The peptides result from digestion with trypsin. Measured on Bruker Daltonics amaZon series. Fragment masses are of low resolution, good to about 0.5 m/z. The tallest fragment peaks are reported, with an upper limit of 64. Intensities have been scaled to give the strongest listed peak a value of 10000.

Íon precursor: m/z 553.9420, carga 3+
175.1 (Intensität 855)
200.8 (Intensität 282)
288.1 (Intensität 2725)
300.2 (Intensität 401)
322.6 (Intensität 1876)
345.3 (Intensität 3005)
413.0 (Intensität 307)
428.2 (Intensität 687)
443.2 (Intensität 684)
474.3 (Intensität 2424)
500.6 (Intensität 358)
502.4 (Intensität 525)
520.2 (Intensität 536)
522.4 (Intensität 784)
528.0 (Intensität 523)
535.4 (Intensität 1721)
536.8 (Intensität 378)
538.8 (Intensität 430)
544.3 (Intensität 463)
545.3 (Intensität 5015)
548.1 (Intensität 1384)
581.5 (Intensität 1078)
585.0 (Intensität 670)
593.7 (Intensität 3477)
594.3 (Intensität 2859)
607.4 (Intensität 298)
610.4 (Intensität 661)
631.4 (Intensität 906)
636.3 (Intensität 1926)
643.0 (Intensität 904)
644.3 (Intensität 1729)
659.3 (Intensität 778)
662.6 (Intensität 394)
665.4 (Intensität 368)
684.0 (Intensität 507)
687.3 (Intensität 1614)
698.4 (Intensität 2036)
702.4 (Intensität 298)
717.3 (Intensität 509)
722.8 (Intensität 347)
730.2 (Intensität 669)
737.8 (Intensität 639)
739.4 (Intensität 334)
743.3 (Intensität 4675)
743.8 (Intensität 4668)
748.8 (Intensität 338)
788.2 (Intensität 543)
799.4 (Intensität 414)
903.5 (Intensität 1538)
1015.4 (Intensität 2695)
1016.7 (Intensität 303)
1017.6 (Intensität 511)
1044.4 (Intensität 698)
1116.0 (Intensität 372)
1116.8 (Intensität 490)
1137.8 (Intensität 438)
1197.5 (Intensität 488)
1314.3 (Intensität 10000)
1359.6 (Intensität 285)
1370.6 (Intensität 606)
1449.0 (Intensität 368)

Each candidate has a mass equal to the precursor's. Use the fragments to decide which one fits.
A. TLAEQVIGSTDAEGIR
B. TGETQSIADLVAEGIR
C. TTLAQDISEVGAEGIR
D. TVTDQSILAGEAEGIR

B, that is, TGETQSIADLVAEGIR. Match counts for b and y ions: 6 for A, 14 for B, 7 for C and 8 for D.

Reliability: confident, 99%
Fragment matches: 175.1 = y1, 288.1 = y2 or b3, 322.6 = y6++, 345.3 = y3, 443.2 = b9-H2O++, 474.3 = y4, 545.3 = y5, 548.1 = precursor-H2O+++, 585.0 = b12-H2O++, 593.7 = b12++, 636.3 = y12++, 644.3 = y6, 687.3 = y13++ or b14++, 717.3 = b7, 739.4 = y7-H2O, 743.3 = b15++, 788.2 = b8, 903.5 = b9